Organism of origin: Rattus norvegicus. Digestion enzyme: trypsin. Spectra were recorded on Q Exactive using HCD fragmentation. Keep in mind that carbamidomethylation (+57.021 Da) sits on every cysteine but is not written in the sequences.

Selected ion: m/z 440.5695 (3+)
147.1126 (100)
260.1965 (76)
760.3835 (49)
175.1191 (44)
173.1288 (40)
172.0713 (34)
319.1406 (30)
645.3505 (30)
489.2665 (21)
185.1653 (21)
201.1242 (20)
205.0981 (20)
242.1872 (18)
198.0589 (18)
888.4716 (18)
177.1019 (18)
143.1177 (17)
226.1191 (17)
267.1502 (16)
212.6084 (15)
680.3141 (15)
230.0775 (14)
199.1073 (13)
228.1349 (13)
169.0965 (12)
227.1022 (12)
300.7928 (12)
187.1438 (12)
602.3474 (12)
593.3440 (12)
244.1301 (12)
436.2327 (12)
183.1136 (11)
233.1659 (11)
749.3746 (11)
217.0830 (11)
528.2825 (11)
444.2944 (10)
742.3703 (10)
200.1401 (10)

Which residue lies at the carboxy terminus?
K = lysine.

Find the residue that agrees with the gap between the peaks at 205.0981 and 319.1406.
Subtraction gives 114.0425, which matches the residue mass of asparagine (N) (114.0429).

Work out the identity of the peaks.
147.1126 -> y1, 260.1965 -> y2, 760.3835 -> y7, 172.0713 -> int GN, 319.1406 -> b3, 645.3505 -> y6, 489.2665 -> y4, 205.0981 -> b2, 242.1872 -> y2-18, 888.4716 -> y8, 177.1019 -> a2, 230.0775 -> int ND, 228.1349 -> int NL, 244.1301 -> int KD, 436.2327 -> y8-17^2+, 742.3703 -> y7-18, 200.1401 -> int NL-28

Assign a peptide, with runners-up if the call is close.
1. FGNLKDGVNDIK (prob. 0.99)

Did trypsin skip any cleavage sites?
1: after K5.

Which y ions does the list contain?
y1, y2, y4, y6, y7 and y8.